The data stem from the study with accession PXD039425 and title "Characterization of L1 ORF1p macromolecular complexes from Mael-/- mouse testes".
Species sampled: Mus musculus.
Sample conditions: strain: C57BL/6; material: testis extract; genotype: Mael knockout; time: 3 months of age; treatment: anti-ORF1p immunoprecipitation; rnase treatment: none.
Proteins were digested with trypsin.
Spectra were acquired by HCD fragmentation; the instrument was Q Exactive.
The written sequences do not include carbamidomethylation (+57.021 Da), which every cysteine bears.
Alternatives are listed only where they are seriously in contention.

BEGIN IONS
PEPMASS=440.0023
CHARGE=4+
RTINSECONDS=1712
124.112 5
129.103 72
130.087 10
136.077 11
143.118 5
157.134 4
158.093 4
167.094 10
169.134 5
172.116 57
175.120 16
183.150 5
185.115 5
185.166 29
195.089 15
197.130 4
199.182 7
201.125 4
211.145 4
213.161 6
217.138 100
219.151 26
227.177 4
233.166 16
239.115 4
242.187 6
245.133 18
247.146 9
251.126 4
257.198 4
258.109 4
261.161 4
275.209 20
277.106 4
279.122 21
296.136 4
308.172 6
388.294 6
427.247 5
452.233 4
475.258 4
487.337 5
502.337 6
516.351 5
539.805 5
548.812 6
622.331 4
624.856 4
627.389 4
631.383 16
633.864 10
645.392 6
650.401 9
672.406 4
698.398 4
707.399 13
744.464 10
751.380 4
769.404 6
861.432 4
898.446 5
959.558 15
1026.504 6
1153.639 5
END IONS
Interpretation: MLVFLGHTNVEQIKK (confidence 0.99)
Modifications: none
Precursor error: +5.4 ppm
Bonds covered: 11 of 14
Source protein: Complement C1r-A subcomponent (C1ra, Q8CG16)
Location: 519-533
Protein's organism: Mus musculus
Neutral mass: 1755.980 Da
Marked peaks:
  217.138 a2
  129.103 y1-H2O
  275.209 y2
  245.133 b2
  959.558 y8
  707.399 y12 2+
  130.087 y1-NH3
  744.464 y6
  633.864 y11 2+
  388.294 y3
  645.392 y5
  308.172 LGH internal
  548.812 y9 2+
  516.351 y4
  1153.639 y10
  539.805 y9-H2O 2+
  296.136 GHT internal
  257.198 y2-H2O
  624.856 y11-H2O 2+
  627.389 y5-H2O
  698.398 y12-H2O 2+